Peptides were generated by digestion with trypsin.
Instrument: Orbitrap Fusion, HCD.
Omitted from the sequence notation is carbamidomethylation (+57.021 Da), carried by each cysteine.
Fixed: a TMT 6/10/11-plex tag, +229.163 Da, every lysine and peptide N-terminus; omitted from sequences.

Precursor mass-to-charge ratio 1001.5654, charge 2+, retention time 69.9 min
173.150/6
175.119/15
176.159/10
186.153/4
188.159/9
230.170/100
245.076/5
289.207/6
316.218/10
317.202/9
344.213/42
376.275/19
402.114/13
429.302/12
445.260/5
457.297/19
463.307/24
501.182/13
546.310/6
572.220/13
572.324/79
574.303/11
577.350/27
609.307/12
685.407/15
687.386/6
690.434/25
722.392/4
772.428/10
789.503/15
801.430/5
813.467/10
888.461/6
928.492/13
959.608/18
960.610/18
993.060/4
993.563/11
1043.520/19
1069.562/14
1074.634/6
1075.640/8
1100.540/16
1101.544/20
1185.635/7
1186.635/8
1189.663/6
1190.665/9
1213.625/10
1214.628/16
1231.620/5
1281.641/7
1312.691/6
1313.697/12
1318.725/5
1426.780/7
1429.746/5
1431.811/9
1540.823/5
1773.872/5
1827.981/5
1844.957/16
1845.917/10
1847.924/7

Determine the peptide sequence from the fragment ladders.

For the precursor at m/z 1001.5654 in charge state 2+, the neutral mass is 2001.116 Da.

y fragments, read from the C-terminus, starting with one water and one proton (19.018):
y1 376.275: +357.257 = K(+229.16)
y2 463.307: +87.032 = S
y3 577.350: +114.043 = N
y4 690.434: +113.084 = L/I
y5 789.503: +99.069 = V
y7 959.608: +170.105 = a gap that may be A + V, or G + L/I (this step gives no order)
y8 1074.634: +115.026 = D
y9 1189.663: +115.029 = D
MH+ exceeds the last y ion by 812.46, corresponding to a gap that this step does not resolve

b series, N-terminal end first, starting from the mass of a proton (1.007):
b1 344.213: +343.206 = N with the terminal +229.16
b2 457.297: +113.084 = L/I
b3 572.324: +115.027 = D
b4 685.407: +113.083 = L/I
b5 813.467: +128.060 = Q
b6 928.492: +115.025 = D
b7 1043.520: +115.028 = D
b8 1100.540: +57.020 = G
b9 1213.625: +113.085 = L/I
b10 1312.691: +99.066 = V

The peptide that matches is NLDLQDDGIVLNSK, with a calculated mass of 2001.115 Da. The ladders do not distinguish L from I.

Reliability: 99%
Peaks accounted for:
230.170 → whole tag
316.218 → a(1)
344.213 → b(1)
376.275 → y(1)
429.302 → a(2)
457.297 → b(2)
463.307 → y(2)
572.324 → b(3)
577.350 → y(3)
685.407 → b(4)
690.434 → y(4)
789.503 → y(5)
813.467 → b(5)
928.492 → b(6)
959.608 → y(7)
960.610 → y(7) iso1
993.060 → precursor-NH3^2+
1043.520 → b(7)
1074.634 → y(8)
1075.640 → y(8) iso1
1100.540 → b(8)
1101.544 → b(8) iso1
1185.635 → a(9)
1186.635 → a(9) iso1
1189.663 → y(9)
1190.665 → y(9) iso1
1213.625 → b(9)
1312.691 → b(10)